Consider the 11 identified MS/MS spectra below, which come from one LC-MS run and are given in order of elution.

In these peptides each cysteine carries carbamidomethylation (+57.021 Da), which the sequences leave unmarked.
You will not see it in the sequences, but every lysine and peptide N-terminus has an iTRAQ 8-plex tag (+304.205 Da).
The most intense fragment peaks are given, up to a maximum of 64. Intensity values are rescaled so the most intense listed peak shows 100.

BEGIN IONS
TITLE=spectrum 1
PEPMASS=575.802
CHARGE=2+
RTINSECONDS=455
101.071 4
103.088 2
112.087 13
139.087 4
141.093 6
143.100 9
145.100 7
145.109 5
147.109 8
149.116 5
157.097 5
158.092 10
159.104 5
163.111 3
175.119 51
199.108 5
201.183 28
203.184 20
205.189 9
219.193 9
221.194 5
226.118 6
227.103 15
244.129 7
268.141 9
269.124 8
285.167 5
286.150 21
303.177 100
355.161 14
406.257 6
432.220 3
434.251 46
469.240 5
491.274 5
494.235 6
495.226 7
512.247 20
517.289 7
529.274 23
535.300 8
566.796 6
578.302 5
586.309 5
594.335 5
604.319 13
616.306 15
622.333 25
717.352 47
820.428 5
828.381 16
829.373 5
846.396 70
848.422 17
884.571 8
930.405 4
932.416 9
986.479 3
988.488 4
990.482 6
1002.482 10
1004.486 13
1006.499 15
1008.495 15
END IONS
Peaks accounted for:
175.119	y1
303.177	y2
432.220	y3
529.274	y4
616.306	y5
717.352	y6
434.251	b1
535.300	b2
622.333	b3
848.422	b5
158.092	y1-NH3
285.167	y2-H2O
286.150	y2-NH3
512.247	y4-NH3
517.289	b2-H2O
604.319	b3-H2O
406.257	a1
594.335	a3
566.796	prec-H2O++
199.108	int. PE-CO
227.103	int. PE
355.161	int. PEQ
101.071	imm(Q)
112.087	imm(R-NH3)
Match: ETSPEQR
Assignment confidence: confident
Mods: only the fixed ones
Molecular formula: C40[13C]7H79N14[15N]O18
Explained intensity: 56%
Residues whose order the peaks leave open: none

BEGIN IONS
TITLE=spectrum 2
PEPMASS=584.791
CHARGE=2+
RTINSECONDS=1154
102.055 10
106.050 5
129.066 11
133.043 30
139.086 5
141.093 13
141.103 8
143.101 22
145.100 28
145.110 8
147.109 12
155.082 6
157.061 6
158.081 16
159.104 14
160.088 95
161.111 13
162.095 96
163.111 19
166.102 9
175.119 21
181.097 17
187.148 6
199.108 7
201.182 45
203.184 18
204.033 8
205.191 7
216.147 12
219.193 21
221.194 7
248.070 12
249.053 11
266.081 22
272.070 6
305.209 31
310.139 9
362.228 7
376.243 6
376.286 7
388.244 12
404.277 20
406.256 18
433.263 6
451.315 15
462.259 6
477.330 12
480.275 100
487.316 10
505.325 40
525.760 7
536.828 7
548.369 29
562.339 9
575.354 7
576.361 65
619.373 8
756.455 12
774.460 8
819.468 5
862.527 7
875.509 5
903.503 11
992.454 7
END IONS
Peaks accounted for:
106.050	y1
266.081	y2
406.256	b1
505.325	b2
576.361	b3
774.460	b5
903.503	b6
248.070	y2-H2O
487.316	b2-H2O
756.455	b5-H2O
477.330	a2
548.369	a3
875.509	a6
102.055	imm(E)
133.043	imm(C(cam))
305.209	cleaved tag
Match: TVAPTECS
Assignment confidence: confident
Mods: only the fixed ones
Molecular formula: C41[13C]7H81N12[15N]O18S
Explained intensity: 28%
Residues whose order the peaks leave open: P4-T5

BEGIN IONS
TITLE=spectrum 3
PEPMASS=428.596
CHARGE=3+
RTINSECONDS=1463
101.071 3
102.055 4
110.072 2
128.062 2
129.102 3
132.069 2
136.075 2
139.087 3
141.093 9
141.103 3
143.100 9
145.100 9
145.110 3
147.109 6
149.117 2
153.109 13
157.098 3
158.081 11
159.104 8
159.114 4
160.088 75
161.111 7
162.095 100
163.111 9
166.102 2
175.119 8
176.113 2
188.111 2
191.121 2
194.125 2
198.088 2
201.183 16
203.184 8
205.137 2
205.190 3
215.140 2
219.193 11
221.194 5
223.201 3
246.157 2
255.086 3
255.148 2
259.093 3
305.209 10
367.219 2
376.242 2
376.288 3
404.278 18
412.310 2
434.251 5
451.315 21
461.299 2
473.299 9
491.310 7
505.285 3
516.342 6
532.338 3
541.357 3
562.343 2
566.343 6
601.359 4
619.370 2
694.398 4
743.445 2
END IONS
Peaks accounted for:
451.315	y1
694.398	y4
404.278	b1
491.310	b2
562.343	y2-H2O
619.370	y3-H2O
473.299	b2-H2O
376.288	a1
102.055	imm(E)
Match: VSVGGEK
Assignment confidence: fairly confident
Mods: only the fixed ones
Molecular formula: C42[13C]14H98N14[15N]2O17
Explained intensity: 14%
Residues whose order the peaks leave open: G4-E6

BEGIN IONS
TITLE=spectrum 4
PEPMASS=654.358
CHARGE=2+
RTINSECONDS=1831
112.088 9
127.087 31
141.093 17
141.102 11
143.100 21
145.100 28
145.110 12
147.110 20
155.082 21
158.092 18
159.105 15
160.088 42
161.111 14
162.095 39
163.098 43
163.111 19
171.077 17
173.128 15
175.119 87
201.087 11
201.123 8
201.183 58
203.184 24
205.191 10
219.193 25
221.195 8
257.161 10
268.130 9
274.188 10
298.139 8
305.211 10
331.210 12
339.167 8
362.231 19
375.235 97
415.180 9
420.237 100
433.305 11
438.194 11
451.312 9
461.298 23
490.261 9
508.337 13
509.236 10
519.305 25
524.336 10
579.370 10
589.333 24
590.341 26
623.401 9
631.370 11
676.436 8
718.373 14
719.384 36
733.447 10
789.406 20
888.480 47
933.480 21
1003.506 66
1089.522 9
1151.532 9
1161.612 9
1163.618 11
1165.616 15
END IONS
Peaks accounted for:
175.119	y1
274.188	y2
375.235	y3
490.261	y4
589.333	y5
718.373	y6
789.406	y7
888.480	y8
420.237	b1
519.305	b2
590.341	b3
719.384	b4
933.480	b6
158.092	y1-NH3
257.161	y2-NH3
415.180	int. AEVD
112.088	imm(R-NH3)
305.211	cleaved tag
Match: DVAEVDTVR
Assignment confidence: confident
Mods: only the fixed ones
Molecular formula: C48[13C]7H94N15[15N]O20
Explained intensity: 41%
Residues whose order the peaks leave open: none

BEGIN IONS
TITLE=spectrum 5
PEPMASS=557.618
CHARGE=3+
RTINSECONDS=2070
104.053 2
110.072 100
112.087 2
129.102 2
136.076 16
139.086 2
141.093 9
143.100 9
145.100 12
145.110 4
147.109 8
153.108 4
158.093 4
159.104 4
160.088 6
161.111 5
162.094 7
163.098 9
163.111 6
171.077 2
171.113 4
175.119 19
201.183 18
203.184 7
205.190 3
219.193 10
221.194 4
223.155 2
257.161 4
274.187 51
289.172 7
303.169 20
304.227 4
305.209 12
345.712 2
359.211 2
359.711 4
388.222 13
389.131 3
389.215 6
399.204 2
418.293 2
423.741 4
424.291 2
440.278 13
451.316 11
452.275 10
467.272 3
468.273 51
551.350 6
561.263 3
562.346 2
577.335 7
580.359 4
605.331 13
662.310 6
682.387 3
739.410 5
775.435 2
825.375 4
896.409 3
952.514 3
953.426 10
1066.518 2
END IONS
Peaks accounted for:
175.119	y1
274.187	y2
389.215	y3
561.263	y5
662.310	y6
825.375	y7
896.409	y8
953.426	y9
1066.518	y10
468.273	b1
605.331	b2
303.169	b2++
359.711	b3++
775.435	b4
388.222	b4++
423.741	b5++
158.093	y1-NH3
257.161	y2-NH3
440.278	a1
577.335	a2
171.113	int. LG
389.131	int. TGDD
110.072	imm(H)
112.087	imm(R-NH3)
136.076	imm(Y)
305.209	cleaved tag
Match: YHLGAYTGDDVR
Assignment confidence: confident
Mods: only the fixed ones
Molecular formula: C67[13C]7H111N20[15N]O23
Explained intensity: 65%
Residues whose order the peaks leave open: G8-D9

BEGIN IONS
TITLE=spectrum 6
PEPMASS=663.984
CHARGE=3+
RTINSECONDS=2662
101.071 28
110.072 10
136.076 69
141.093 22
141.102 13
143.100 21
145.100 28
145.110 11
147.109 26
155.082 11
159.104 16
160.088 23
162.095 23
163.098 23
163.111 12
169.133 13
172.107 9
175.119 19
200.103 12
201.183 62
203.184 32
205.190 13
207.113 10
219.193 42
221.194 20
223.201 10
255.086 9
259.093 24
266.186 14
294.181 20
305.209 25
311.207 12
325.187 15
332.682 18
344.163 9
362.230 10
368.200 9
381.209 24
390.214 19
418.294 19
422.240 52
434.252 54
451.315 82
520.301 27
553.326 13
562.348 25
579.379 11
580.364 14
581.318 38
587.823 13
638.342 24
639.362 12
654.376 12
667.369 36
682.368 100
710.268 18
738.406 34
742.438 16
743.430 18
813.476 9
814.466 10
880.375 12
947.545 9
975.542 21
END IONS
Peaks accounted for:
175.119	y1
710.268	y5
880.375	y7
362.230	b1
520.301	b3
667.369	b4
738.406	b5
101.071	imm(Q)
305.209	cleaved tag
Match: GSAFAIGSDGLCCQSR
Assignment confidence: fairly confident
Mods: only the fixed ones
Molecular formula: C74[13C]7H132N25[15N]O28S2
Explained intensity: 14%
Residues whose order the peaks leave open: S2-A3, I6-D9, G10-L11, C12-S15

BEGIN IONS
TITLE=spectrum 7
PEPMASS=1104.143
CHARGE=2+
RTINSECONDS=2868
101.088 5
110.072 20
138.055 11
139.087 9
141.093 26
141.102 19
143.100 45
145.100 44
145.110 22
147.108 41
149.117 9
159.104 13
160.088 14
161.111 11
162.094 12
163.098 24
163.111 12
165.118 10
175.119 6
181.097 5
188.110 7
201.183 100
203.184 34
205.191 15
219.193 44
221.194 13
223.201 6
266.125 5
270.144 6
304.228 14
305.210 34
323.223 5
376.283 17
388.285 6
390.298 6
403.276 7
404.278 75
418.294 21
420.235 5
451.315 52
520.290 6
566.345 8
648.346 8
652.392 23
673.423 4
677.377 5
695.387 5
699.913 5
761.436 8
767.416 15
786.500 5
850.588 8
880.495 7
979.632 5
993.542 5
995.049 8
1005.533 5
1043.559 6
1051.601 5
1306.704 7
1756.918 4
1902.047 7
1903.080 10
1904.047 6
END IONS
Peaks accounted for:
451.315	y1
652.392	y3
767.416	y4
880.495	y5
1043.559	y6
404.278	b1
673.423	b4
786.500	b5
1051.601	b7
1756.918	b13
376.283	a1
270.144	int. PTA
648.346	int. PTAIHQ
110.072	imm(H)
305.210	cleaved tag
Match: VPTAIHQLYLDSNK
Assignment confidence: fairly confident
Mods: only the fixed ones
Molecular formula: C86[13C]14H163N25[15N]2O28
Explained intensity: 28%
Residues whose order the peaks leave open: P2-A4, H6-Q7, S12-N13

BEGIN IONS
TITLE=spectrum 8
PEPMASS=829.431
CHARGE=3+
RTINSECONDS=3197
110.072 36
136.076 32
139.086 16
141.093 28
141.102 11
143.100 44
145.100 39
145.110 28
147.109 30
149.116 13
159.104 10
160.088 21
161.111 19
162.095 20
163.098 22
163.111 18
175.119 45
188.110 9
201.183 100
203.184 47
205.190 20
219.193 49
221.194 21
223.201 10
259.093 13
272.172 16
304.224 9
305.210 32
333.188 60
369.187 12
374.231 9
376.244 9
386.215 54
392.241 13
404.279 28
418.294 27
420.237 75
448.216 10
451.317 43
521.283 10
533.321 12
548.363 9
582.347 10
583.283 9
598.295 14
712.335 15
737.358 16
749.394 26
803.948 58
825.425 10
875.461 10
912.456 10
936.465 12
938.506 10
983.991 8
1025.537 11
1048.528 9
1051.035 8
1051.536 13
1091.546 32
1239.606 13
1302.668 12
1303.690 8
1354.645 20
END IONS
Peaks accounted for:
175.119	y1
272.172	y2
386.215	y3
598.295	y5
875.461	y16++
392.241	b1
521.283	b2
737.358	b4
1051.035	b17++
369.187	y3-NH3
936.465	y8-NH3
305.210	cleaved tag
1051.536	b17++ isotope
Match: SESEVEEAAAIIAQRPDNPR
Assignment confidence: fairly confident
Mods: only the fixed ones
Molecular formula: C97[13C]7H172N31[15N]O38
Explained intensity: 17%
Residues whose order the peaks leave open: S3-E4, V5-R15, P16-D17
Probable co-eluting peptide: DYELLCLDGTR, 2+, precursor 829.92. Ions: y3 333.188, y4 448.216, b4 825.425, b5 938.506, y10 1239.606

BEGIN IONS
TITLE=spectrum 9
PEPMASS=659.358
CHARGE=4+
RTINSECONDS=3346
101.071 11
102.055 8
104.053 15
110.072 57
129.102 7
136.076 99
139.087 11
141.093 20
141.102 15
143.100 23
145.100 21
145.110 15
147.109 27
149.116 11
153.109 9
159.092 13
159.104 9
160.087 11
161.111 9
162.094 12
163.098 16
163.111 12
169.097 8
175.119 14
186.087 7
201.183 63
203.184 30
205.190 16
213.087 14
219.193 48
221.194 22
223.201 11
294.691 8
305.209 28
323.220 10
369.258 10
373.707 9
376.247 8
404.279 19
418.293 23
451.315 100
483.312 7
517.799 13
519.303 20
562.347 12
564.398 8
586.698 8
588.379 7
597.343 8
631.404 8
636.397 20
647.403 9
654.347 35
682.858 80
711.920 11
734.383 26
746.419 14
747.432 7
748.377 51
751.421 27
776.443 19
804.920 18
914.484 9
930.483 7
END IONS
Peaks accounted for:
451.315	y1
636.397	y3
418.293	b1
517.799	b6++
654.347	b9++
682.858	b10++
748.377	b11++
804.920	b12++
562.347	y2-NH3
101.071	imm(Q)
104.053	imm(M)
136.076	imm(Y)
Match: ITFRPDSADGMLLYNGQK
Assignment confidence: fairly confident
Mods: only the fixed ones
Molecular formula: C103[13C]14H188N30[15N]2O34S
Explained intensity: 37%
Residues whose order the peaks leave open: T2-D6, S7-D9, L13-N15, G16-Q17

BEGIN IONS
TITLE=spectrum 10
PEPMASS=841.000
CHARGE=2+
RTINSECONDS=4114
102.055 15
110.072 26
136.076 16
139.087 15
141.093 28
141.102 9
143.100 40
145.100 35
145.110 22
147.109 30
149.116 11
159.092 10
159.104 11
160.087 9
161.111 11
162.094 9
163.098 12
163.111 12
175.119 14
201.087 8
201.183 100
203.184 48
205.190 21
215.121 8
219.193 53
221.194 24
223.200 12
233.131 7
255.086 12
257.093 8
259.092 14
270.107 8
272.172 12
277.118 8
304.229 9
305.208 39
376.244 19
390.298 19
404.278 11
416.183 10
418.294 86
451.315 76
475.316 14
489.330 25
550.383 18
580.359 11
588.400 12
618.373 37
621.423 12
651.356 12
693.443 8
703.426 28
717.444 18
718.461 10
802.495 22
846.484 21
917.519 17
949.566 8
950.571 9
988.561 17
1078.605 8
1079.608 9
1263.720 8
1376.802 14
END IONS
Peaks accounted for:
451.315	y1
580.359	y2
693.443	y3
1263.720	y9
418.294	b1
489.330	b2
618.373	b3
717.444	b4
846.484	b5
917.519	b6
988.561	b7
390.298	a1
102.055	imm(E)
305.208	cleaved tag
Match: LAEVEAALEK
Assignment confidence: confident
Mods: only the fixed ones
Molecular formula: C61[13C]14H129N17[15N]2O23
Explained intensity: 31%
Residues whose order the peaks leave open: none
Probable co-eluting peptide: AVLDVFEEGTEASAATAVK, 3+, precursor 839.46. Ions: b2 475.316, y2 550.383, b3 588.400, y3 621.423, b4 703.426, b5 802.495, b6 949.566, b7 1078.605

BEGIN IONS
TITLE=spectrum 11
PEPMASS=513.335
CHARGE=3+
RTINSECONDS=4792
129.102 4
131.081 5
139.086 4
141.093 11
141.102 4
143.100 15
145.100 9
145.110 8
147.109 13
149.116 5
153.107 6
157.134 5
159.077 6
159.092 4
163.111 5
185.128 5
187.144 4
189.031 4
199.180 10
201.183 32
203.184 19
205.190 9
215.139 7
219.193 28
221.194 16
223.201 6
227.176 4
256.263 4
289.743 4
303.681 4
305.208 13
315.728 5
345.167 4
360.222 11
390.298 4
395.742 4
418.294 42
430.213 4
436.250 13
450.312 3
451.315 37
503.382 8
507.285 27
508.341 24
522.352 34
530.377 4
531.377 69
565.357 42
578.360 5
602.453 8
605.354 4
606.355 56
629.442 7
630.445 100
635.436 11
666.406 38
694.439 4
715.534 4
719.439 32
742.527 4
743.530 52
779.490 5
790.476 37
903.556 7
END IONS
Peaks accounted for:
451.315	y1
522.352	y2
635.436	y3
436.250	b1
507.285	b2
606.355	b3
719.439	b4
790.476	b5
903.556	b6
578.360	a3
305.208	cleaved tag
Match: MAVLALLAK
Assignment confidence: confident
Mods: only the fixed ones
Molecular formula: C57[13C]14H128N16[15N]2O16S
Explained intensity: 28%
Residues whose order the peaks leave open: none

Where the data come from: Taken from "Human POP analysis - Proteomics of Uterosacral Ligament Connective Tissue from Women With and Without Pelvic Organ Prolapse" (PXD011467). The sample analysed here came from Homo sapiens. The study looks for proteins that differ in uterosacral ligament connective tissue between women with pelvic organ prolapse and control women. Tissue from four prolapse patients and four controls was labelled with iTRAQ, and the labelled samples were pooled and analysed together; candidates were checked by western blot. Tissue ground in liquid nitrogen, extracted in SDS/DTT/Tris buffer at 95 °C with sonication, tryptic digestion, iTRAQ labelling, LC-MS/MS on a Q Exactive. Recorded for this sample: material: uterosacral ligament connective tissue. Proteolytic enzyme: trypsin. MS used: Q Exactive.